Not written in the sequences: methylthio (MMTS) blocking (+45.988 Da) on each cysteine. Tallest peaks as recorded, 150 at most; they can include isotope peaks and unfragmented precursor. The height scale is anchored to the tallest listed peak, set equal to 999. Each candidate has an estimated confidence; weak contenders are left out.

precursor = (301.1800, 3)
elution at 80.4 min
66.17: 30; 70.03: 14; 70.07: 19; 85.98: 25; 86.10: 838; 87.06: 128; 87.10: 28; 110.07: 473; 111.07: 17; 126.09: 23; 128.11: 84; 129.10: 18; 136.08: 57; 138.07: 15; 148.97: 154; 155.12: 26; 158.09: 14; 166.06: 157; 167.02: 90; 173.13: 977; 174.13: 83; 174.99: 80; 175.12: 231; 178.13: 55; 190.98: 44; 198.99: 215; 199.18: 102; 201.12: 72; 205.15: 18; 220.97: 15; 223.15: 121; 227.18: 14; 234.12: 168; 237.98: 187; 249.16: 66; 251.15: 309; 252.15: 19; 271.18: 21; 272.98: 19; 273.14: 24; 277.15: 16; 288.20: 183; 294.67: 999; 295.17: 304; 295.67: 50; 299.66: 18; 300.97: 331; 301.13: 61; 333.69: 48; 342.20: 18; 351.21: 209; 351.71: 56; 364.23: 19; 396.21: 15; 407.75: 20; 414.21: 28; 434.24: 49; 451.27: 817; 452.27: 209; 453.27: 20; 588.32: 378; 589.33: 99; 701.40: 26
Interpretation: SLLHYLR (prob. 99%)
Mods: none
Precursor error: +0.0 ppm
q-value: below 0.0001
From protein: ATP-dependent permease PDR12 (PDR12, Q02785)
Position in protein: 93-99
Observed mass: 900.518 Da
Residues the ladder does not order: none
Peaks accounted for: 86.10 [Imm-L/I] | 87.10 [Imm-L/I+i] | 110.07 [Imm-H] | 111.07 [Imm-H+i] | 136.08 [Imm-Y] | 158.09 [y1-17] | 173.13 [a2] | 174.13 [a2+i] | 175.12 [y1] | 199.18 [int. LL-28] | 201.12 [b2] | 223.15 [int. LH-28] | 227.18 [int. LL] | 249.16 [int. YL-28] | 251.15 [int. LH] | 252.15 [int. LH+i] | 271.18 [y2-17] | 273.14 [int. HY-28] | 277.15 [int. YL] | 288.20 [y2] | 294.67 [y4^2] | 295.17 [y4^2+i] | 295.67 [y4^2+2i] | 301.13 [int. HY] | 351.21 [y5^2] | 351.71 [y5^2+i] | 364.23 [int. LLH] | 407.75 [y6^2] | 414.21 [int. LHY] | 434.24 [y3-17] | 451.27 [b4] | 452.27 [b4+i] | 453.27 [b4+2i] | 588.32 [y4] | 589.33 [y4+i] | 701.40 [y5]

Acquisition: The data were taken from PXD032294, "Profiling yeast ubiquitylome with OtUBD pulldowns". The sample material stems from Saccharomyces cerevisiae. The sample: material: whole cell lysate, affinity pulldown eluate; medium: YPD; time: mid-exponential phase. The sample was digested using trypsin. What were the spectra measured on? Q Exactive.